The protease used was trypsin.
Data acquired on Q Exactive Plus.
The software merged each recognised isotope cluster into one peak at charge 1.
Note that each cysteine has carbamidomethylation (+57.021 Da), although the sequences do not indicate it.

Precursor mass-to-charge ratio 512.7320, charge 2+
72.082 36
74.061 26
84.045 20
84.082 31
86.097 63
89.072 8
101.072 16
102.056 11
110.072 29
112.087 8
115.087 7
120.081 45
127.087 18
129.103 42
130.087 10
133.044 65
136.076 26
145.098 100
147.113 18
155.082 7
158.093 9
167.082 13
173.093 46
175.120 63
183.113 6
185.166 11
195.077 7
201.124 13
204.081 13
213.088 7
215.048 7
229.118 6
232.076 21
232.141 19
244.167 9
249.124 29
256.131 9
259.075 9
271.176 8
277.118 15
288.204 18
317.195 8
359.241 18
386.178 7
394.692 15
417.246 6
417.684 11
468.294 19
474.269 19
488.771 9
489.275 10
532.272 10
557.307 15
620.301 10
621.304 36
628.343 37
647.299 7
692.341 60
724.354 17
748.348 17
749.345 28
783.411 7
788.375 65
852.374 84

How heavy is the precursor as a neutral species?
1023.449 Da, the result of (m/z minus 1.00728) times 2.

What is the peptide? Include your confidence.
TACAM(+15.99)DAIR
Chance of being right: 0.99
Next best: none

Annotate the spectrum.
74.06 (a1), 86.10 (imm L/I), 112.09 (imm R-17), 133.04 (imm C(cam)), 145.10 (a2), 155.08 (b2-18), 158.09 (y1-17), 173.09 (b2), 175.12 (y1), 271.18 (y2-17), 288.20 (y2), 359.24 (y3), 417.68 (y7-18(2+)), 474.27 (y4), 557.31 (y5-64), 621.30 (y5), 628.34 (y6-64), 692.34 (y6), 788.38 (y7-64), 852.37 (y7)

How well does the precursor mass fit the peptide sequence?
theoretical_mz=512.7312; error=+1.7 ppm.

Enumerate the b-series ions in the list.
b2.

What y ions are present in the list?
y1, y2, y3, y4, y5, y6 and y7.